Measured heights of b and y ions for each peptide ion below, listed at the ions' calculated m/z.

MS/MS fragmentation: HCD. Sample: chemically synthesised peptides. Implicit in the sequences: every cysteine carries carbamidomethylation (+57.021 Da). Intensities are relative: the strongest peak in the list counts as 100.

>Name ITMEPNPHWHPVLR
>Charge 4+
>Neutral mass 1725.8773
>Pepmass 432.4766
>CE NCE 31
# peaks
175.119, 21 y1
215.139, 18 b2
242.666, 20 y4^2+
288.203, 7 y2
311.195, 1 y5^2+
347.863, 4 y8^3+
387.271, 8 y3
404.235, 6 y6^2+
418.228, 23 y10^3+
472.764, 37 y7^2+
484.324, 59 y4
521.291, 100 y8^2+
538.605, 1 y13^3+
578.312, 9 y9^2+
621.383, 42 y5
626.839, 75 y10^2+
691.360, 9 y11^2+
756.880, 1 y12^2+
807.462, 39 y6
944.521, 9 y7
1041.574, 14 y8
1155.617, 1 y9
//

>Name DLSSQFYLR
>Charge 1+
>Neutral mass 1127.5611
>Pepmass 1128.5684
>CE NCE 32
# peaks
175.119, 43 y1
229.118, 7 b2
288.203, 6 y2
316.150, 8 b3
403.182, 3 b4
451.266, 7 y3
531.241, 12 b5
598.335, 8 y4
678.309, 20 b6
726.393, 6 y5
813.425, 7 y6
841.373, 8 b7
900.457, 5 y7
1013.541, 100 y8
//

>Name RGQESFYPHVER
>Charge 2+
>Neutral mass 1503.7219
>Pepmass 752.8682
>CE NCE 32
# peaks
175.119, 100 y1
304.162, 7 y2
342.188, 4 b3
403.230, 4 y3
434.701, 4 b7^2+
471.231, 22 b4
483.227, 9 b8^2+
551.757, 56 b9^2+
601.291, 18 b10^2+
637.342, 32 y5
665.812, 19 b11^2+
674.818, 8 y11^2+
705.331, 14 b6
800.405, 8 y6
868.395, 59 b7
947.473, 8 y7
965.448, 5 b8
1034.505, 26 y8
1102.506, 13 b9
1163.548, 7 y9
1201.575, 6 b10
1291.607, 4 y10
1330.617, 44 b11
1348.628, 29 y11
//

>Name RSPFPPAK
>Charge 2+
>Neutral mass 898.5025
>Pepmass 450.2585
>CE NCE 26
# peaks
147.113, 29 y1
218.150, 1 y2
244.140, 2 b2
244.634, 1 b4^2+
293.161, 40 b5^2+
315.203, 17 y3
341.687, 10 b6^2+
377.206, 1 b7^2+
412.255, 40 y4
488.262, 100 b4
585.314, 12 b5
656.377, 2 y6
743.409, 4 y7
753.404, 46 b7
//

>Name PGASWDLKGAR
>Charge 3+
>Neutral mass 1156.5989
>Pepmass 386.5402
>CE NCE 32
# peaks
155.081, 19 b2
175.119, 24 y1
216.140, 10 y4^2+
226.119, 14 b3
246.156, 4 y2
272.682, 17 y5^2+
303.178, 100 y3
313.151, 10 b4
330.195, 6 y6^2+
423.235, 15 y7^2+
431.272, 68 y4
466.751, 20 y8^2+
502.270, 6 y9^2+
530.780, 15 y10^2+
544.357, 40 y5
614.257, 12 b6
659.383, 54 y6
845.463, 14 y7
932.495, 12 y8
//

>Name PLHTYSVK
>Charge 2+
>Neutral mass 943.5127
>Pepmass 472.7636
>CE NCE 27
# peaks
147.113, 34 y1
211.144, 25 b2
246.181, 4 y2
333.213, 5 y3
348.203, 12 b3
350.177, 1 b6^2+
367.695, 93 y6^2+
424.237, 36 y7^2+
449.251, 2 b4
496.277, 12 y4
597.324, 38 y5
612.314, 2 b5
699.346, 8 b6
734.383, 100 y6
798.414, 5 b7
847.467, 21 y7
//

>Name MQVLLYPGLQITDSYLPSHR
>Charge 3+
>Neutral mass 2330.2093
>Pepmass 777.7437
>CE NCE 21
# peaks
260.106, 67 b2
359.175, 47 b3
472.259, 19 b4
496.263, 14 y4
585.343, 17 b5
658.833, 4 y11^2+
748.406, 16 b6
772.410, 15 y6
792.412, 97 y14^2+
873.944, 100 y15^2+
930.486, 57 y16^2+
987.028, 77 y17^2+
1036.562, 83 y18^2+
1075.517, 5 y9
//

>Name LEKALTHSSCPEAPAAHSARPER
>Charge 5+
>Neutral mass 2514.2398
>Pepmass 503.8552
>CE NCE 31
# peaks
175.119, 5 y1
243.134, 6 b2
358.196, 3 y6^2+
364.528, 43 y10^3+
376.522, 1 b10^3+
388.207, 3 y11^3+
426.725, 5 y7^2+
462.244, 17 y8^2+
463.573, 4 y13^3+
497.762, 27 y9^2+
516.916, 2 y14^3+
546.289, 100 y10^2+
555.275, 9 b16^3+
564.279, 43 b10^2+
581.807, 22 y11^2+
612.806, 2 b11^2+
646.329, 5 y12^2+
677.327, 14 b12^2+
694.855, 8 y13^2+
712.846, 5 b13^2+
1127.551, 2 b10
//

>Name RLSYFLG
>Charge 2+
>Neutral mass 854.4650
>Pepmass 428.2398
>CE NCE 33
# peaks
189.123, 19 y2
270.192, 4 b2
357.224, 15 b3
520.288, 100 b4
667.356, 71 b5
780.440, 1 b6
//

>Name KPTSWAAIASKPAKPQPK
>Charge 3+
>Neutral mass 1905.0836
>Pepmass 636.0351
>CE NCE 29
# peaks
147.113, 18 y1
226.155, 20 b2
244.166, 32 y2
327.203, 8 b3
336.179, 2 b6^2+
371.698, 3 b7^2+
383.235, 31 y7^2+
414.235, 4 b4
428.240, 3 b8^2+
447.282, 5 y8^2+
469.277, 25 y4
490.798, 4 y9^2+
526.317, 10 y10^2+
571.322, 5 b11^2+
582.859, 3 y11^2+
597.372, 4 y5
600.314, 4 b5
618.377, 2 y12^2+
653.896, 6 y13^2+
668.409, 5 y6
671.351, 9 b6
719.414, 6 b14^2+
742.388, 22 b7
746.935, 3 y14^2+
765.462, 100 y7
790.451, 9 y15^2+
831.970, 22 b16^2+
840.975, 18 y16^2+
855.472, 15 b8
880.496, 4 b17^2+
889.502, 54 y17^2+
893.557, 5 y8
926.509, 17 b9
980.589, 11 y9
1013.541, 20 b10
1051.626, 9 y10
1141.636, 4 b11
1235.747, 2 y12
//

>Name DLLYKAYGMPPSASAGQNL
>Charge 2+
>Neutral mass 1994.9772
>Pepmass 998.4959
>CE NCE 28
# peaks
229.118, 10 b2
246.145, 8 y2
342.202, 14 b3
374.203, 2 y3
431.225, 3 y4
502.262, 1 y5
505.266, 5 b4
589.294, 5 y6
633.361, 1 b5
660.331, 3 y7
704.398, 8 b6
844.416, 6 y9
867.461, 9 b7
941.469, 100 y10
1055.523, 31 b9
1072.509, 2 y11
1129.531, 4 y12
1152.576, 2 b10
1292.594, 1 y13
1336.661, 2 b12
1407.698, 3 b13
1494.730, 2 b14
1565.767, 1 b15
//